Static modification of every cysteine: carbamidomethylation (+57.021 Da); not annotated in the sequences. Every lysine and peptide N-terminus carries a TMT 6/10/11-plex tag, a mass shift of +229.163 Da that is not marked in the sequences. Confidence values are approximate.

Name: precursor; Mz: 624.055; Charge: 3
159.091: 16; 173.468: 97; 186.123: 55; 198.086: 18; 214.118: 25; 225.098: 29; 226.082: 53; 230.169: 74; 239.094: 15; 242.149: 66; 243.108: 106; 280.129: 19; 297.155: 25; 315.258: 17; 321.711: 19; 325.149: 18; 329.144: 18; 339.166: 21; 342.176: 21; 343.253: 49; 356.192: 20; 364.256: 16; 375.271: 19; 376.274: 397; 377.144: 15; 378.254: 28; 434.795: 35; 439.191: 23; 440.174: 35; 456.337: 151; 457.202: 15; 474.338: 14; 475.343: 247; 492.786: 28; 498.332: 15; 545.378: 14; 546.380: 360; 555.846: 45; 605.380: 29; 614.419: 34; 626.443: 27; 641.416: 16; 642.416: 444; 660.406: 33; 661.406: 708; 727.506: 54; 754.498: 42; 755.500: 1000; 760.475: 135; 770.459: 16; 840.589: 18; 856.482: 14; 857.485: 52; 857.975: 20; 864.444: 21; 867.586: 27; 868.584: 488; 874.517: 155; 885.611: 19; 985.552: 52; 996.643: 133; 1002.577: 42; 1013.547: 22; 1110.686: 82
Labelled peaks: 159.091 imm. W; 186.123 int(NV-CO); 214.118 int(NV); 230.169 intact tag; 242.149 int(IQ); 243.108 int(QN); 315.258 a1; 329.144 int(NVD); 342.176 int(QNV); 343.253 b1; 356.192 int(IQN); 376.274 y1; 456.337 b2; 457.202 int(QNVD); 475.343 y2; 492.786 y7-H2O++; 546.380 y3; 614.419 a3; 642.416 b3; 661.406 y4; 727.506 a4; 755.500 b4; 760.475 y5; 840.589 a5; 857.485 y6-NH3; 868.584 b5; 874.517 y6; 985.552 y7-NH3; 996.643 b6; 1002.577 y7; 1110.686 b7
Putative IDs:
* LLWLIQNVDAVK (prob. 99%)
Calculated monoisotopic mass: 1869.1494 Da
Cleavages seen: 11 of 11
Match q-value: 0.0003
Protein match: glycerol kinase (CTHT_0042250, G0SAG9)
Residues the ladder does not order: none

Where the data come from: The sample derives from Thermochaetoides thermophila. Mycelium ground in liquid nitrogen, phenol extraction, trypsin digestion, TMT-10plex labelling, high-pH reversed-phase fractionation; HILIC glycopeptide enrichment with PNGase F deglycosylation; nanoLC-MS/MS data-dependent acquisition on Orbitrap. Recorded for this sample: strain: CGMCC 3.17990; material: mycelium; medium: CCM medium; time: 3 days growth; temperature: 30, 50 and 55 °C mixed in one TMT set; fraction: 13. The enzyme used for digestion was trypsin. Spectra were acquired by HCD fragmentation; the instrument was Q Exactive Plus.